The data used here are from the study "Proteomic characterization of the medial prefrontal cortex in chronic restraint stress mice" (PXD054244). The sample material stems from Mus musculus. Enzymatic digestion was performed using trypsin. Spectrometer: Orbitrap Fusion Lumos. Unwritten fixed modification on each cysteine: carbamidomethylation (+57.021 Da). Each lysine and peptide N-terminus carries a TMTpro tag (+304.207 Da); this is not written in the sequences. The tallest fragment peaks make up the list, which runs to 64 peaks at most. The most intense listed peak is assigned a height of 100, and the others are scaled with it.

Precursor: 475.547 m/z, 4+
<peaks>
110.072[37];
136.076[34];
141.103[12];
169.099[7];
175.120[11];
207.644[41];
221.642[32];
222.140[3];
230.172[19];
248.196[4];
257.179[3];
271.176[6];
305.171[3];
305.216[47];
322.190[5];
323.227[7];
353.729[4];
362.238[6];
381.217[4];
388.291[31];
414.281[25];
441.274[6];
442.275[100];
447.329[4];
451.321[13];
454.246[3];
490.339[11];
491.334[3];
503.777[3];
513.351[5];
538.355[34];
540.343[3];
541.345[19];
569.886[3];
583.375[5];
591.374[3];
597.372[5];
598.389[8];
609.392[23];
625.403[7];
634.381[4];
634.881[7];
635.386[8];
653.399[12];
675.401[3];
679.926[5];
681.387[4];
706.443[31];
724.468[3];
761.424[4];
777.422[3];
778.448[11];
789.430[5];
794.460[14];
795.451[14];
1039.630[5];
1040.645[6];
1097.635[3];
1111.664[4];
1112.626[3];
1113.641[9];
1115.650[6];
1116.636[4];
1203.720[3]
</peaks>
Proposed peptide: HVYGKPASK (99%)
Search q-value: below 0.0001; Protein: Coronin-2A (Coro2a, Q8C0P5); Location: 14-22
Fragment ions: 110.072 [Imm-H] | 136.076 [Imm-Y] | 141.103 [internal-PA-CO] | 169.099 [internal-PA] | 221.642 [b1 2+] | 271.176 [b2 2+] | 305.216 [intact tag] | 353.729 [y4 2+] | 381.217 [b4 2+] | 414.281 [a1] | 442.275 [b1] | 451.321 [y1] | 513.351 [a2] | 538.355 [y2] | 541.345 [b2] | 569.886 [y5 2+] | 591.374 [y3-H2O] | 597.372 [b5 2+] | 598.389 [y6 2+] | 609.392 [y3] | 653.399 [internal-YGK] | 679.926 [y7 2+] | 706.443 [y4] | 761.424 [b4]